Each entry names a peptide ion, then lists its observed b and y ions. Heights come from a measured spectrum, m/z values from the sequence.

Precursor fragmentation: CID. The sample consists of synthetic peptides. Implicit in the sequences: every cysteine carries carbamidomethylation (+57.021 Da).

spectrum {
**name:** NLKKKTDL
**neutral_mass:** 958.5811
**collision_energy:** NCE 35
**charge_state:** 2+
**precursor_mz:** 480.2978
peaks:
228.134 83 <b2> | 247.129 62 <y2> | 348.177 83 <y3> | 356.229 21 <b3> | 357.237 62 <b6^2> | 366.734 146 <y6^2> | 414.751 999 <b7^2> | 423.276 874 <y7^2> | 604.366 229 <y5> | 612.419 62 <b5> |
713.467 62 <b6> | 732.461 354 <y6> | 828.494 125 <b7> | 845.545 21 <y7>
}

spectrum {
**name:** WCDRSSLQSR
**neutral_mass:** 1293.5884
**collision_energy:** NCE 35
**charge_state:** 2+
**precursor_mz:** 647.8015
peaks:
262.151 50 <y2> | 295.666 10 <y5^2> | 347.117 60 <b2> | 353.142 10 <b5^2> | 390.210 60 <y3> | 417.233 999 <y7^2> | 453.200 40 <b7^2> | 462.144 40 <b3> | 474.746 270 <y8^2> | 503.294 120 <y4> |
517.230 70 <b8^2> | 554.762 110 <y9^2> | 560.746 80 <b9^2> | 590.326 220 <y5> | 618.245 210 <b4> | 677.358 380 <y6> | 705.277 40 <b5> | 792.309 100 <b6> | 833.459 30 <y7> | 905.393 170 <b7> |
948.486 10 <y8> | 1033.452 250 <b8> | 1120.484 200 <b9>
}

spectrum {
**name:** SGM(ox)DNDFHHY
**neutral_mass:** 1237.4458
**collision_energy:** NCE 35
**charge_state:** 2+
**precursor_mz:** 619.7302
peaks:
182.081 20 <y1> | 292.096 110 <b3> | 319.140 440 <y2> | 407.123 240 <b4> | 416.672 50 <y6^2> | 456.199 380 <y3> | 474.186 40 <y7^2> | 521.166 150 <b5> | 529.193 549 <b9^2> | 547.703 999 <y8^2> |
576.214 360 <y9^2> | 603.267 639 <y4> | 636.193 140 <b6> | 718.294 350 <y5> | 783.261 80 <b7> | 832.337 549 <y6> | 920.320 230 <b8> | 947.364 599 <y7> | 1057.379 60 <b9> | 1094.400 20 <y8>
}